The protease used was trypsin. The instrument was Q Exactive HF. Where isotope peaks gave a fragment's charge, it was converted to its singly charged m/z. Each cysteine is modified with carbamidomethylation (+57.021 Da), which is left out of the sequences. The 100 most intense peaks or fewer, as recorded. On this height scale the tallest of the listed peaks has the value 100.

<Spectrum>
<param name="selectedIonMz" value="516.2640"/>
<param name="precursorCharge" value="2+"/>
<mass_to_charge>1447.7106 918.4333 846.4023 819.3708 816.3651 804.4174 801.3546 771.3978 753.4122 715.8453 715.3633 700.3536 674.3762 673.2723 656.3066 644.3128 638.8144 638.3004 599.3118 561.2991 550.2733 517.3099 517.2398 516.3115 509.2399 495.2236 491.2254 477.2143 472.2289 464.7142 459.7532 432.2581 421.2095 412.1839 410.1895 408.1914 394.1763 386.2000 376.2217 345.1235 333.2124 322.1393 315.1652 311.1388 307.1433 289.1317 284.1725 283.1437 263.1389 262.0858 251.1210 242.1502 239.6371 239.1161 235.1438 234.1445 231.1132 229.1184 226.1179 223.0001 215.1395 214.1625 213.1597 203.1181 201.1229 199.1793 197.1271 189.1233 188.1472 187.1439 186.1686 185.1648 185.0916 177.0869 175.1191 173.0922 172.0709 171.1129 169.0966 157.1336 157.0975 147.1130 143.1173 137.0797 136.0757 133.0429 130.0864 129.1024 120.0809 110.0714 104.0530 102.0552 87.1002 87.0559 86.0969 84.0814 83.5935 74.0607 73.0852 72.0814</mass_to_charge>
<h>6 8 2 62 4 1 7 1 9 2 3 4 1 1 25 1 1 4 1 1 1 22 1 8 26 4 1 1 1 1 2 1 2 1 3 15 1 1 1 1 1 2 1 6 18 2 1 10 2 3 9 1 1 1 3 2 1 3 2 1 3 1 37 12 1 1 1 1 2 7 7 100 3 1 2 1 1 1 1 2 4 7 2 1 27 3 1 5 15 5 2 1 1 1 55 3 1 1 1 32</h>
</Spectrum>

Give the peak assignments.
ion	m/z
V immonium	72.08
V immonium M+1	73.09
T immonium	74.06
K-NH3 immonium	84.08
L/I immonium	86.10
L/I immonium M+1	87.10
F immonium	120.08
y1-H2O	129.10
y1-NH3	130.09
C(cam) immonium	133.04
Y immonium	136.08
Y immonium M+1	137.08
y1	147.11
a2	185.16
a2 M+1	186.17
b2	213.16
b2 M+1	214.16
internal VY-CO	235.14
internal TC	262.09
internal VY	263.14
internal YF-CO	283.14
y2-H2O	289.13
y2	307.14
internal YF	311.14
b3	376.22
internal YFT-H2O	394.18
y3	408.19
y6^2+	410.19
internal YFT	412.18
y4-H2O	491.23
y4	509.24
y5-H2O	638.30
y5	656.31
y6-H2O	801.35
y6	819.37
y7	918.43

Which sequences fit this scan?
LVYFTTCK
Estimated confidence: 0.99

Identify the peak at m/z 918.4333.
The annotation at m/z 918.4333 is y7, which stands for the last 7 residues (VYFTTCK), charge 1+.

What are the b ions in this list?
b2 and b3.

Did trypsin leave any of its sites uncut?
No.